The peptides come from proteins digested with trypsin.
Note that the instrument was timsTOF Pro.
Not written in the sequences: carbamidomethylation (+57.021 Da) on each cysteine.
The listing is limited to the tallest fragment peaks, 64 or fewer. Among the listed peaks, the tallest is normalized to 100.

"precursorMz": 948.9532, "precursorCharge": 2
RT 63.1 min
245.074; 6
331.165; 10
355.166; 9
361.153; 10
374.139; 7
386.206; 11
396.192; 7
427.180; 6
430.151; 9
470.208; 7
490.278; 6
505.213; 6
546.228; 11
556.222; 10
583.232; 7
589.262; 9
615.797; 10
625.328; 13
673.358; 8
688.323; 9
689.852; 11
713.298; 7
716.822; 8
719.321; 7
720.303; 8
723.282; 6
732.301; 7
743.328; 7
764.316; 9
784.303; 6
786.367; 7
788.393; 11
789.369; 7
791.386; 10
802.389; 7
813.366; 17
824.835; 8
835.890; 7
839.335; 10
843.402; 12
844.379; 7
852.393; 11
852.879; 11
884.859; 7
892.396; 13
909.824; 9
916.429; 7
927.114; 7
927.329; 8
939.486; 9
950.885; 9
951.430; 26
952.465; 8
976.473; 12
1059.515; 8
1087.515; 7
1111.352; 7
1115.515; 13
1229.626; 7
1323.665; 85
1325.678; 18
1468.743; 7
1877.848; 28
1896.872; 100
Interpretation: INSMQTIFFGYGPM(ox)FK [possible, 55%]
Observed mass: 1895.892 Da
Peak identities:
1323.665  y11
892.396  y15²⁺
788.393  b7